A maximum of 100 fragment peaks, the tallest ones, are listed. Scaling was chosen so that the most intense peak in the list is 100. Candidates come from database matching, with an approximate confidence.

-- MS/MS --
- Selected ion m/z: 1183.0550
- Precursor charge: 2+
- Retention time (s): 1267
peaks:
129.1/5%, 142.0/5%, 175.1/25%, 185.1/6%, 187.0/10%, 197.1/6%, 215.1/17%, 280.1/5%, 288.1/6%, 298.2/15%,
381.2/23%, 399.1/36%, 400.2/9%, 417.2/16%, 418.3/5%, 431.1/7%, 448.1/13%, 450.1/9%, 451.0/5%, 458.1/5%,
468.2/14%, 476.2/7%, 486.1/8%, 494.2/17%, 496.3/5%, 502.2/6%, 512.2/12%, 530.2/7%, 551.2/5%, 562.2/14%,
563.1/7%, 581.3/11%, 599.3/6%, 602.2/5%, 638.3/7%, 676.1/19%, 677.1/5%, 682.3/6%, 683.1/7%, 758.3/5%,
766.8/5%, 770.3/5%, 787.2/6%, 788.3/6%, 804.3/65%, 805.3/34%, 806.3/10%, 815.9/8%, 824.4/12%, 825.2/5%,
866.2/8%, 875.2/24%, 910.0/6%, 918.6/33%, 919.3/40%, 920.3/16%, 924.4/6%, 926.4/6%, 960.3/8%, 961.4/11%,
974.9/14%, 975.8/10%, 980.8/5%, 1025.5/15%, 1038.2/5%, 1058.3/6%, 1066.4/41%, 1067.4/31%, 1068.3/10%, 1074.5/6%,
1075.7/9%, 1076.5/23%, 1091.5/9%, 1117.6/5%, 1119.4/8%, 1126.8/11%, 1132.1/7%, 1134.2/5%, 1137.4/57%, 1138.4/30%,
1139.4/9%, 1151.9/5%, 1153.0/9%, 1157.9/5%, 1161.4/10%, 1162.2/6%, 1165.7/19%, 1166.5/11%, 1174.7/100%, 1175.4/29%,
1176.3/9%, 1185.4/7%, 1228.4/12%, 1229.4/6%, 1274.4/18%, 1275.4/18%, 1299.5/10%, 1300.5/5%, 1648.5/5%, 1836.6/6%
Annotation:
y1 +R	175.1
y3 +C[+57.0215]L	448.1
y4 +N	562.2
y6 +QN	804.3
y7 +D	919.3
y8 +F	1066.4
y9 +A	1137.4
y10 +H	1274.4
y13 2+ +NQM	824.4
y15 2+ +ST	918.6
y16 2+ +L	974.9
y17 2+ +T	1025.5
y18 2+ +T	1076.5
b2 +LT	215.1
b4 +TT	417.2
b5 +L	530.2
b9	960.3
b10 +M	1091.5
b11 +H	1228.4
b12 +A	1299.5
y3-NH3	431.1
y6-NH3	787.2
y9-H2O	1119.4
y12-H2O 2+	758.3
b2-H2O	197.1
b3-H2O	298.2
b4-H2O	399.1
b5-H2O	512.2
b6-H2O	599.3
b10-NH3	1074.5
a2	187.0
a5	502.2
b4-H2O 13C	400.2
b4 13C	418.3
y4 13C	563.1
y6 13C	805.3
y7 13C	920.3
y8 13C	1067.4
y9 13C	1138.4
b11 13C	1229.4
y10 13C	1275.4
b12 13C	1300.5
Match: LTTTLSTNQMHAFDQNNC[+57.0215]LR, probability 99%
PTMs: carbamidomethylation on C18 | Formula: C97H157N31O34S2 | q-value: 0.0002 | Species: Drosophila melanogaster | Neutral mass: 2364.095 Da | Residues the ladder does not order: L1-T2, S6-T7, N8-Q9, Q15-N16, C18-L19

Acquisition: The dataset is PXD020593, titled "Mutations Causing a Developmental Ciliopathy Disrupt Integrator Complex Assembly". Species in the dataset: Drosophila melanogaster and Homo sapiens. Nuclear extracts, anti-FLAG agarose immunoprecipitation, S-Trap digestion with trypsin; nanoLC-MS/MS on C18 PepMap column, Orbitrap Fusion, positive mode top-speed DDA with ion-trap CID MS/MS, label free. Protease: trypsin. Measurements were performed with Orbitrap Fusion as the instrument. Low-resolution MS/MS; allow 0.5 m/z on fragment masses.